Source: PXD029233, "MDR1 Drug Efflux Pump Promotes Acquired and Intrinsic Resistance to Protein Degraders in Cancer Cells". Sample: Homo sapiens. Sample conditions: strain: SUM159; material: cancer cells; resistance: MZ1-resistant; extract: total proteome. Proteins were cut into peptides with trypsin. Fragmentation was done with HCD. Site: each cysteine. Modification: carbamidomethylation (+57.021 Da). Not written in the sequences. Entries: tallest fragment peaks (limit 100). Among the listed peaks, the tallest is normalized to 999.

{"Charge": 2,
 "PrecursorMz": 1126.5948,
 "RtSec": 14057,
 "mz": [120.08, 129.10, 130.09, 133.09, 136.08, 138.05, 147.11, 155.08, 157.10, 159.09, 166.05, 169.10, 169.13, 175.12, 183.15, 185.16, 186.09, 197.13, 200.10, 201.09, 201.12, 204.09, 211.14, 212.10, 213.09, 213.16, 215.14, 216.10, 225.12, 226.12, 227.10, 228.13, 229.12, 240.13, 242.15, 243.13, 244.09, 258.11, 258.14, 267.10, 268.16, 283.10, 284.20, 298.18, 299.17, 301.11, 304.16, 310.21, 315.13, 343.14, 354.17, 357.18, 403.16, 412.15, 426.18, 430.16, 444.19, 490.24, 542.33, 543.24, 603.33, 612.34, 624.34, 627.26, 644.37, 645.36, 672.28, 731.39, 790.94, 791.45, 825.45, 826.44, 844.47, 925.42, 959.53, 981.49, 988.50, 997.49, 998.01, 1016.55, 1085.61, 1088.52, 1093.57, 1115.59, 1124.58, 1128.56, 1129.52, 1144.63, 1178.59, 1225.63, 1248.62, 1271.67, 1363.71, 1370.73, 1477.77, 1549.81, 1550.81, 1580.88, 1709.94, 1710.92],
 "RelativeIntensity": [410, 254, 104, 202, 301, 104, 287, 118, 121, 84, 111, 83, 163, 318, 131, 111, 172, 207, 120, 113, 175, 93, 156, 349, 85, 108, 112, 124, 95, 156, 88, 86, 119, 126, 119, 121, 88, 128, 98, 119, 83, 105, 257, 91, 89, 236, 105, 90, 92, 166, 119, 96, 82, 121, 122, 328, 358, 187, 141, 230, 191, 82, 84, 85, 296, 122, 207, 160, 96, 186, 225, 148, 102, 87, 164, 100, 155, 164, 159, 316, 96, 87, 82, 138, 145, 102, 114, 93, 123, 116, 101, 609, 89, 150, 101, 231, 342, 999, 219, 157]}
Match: DGQELEPLVGEQLLQLWER
Match confidence: 90%
Mods: none | Formula: C100H158N26O33 | Precursor error: +11.8 ppm | Intensity explained: 30% | Bond coverage: 13 of 18 | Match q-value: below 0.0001
Explained peaks: imm. W = 159.09, y1 = 175.12, b3-H2O = 283.10, b3 = 301.11, y2 = 304.16, internal-PLV = 310.21, internal-GQE = 315.13, b4-H2O = 412.15, b4 = 430.16, y3 = 490.24, b5 = 543.24, y4 = 603.33, internal-PLVGEQ = 624.34, b6 = 672.28, y5 = 731.39, y13++ = 790.94, y6 = 844.47, b9 = 981.49, y8 = 1085.61, y10 = 1271.67, y11 = 1370.73, y13 = 1580.88, y14 = 1709.94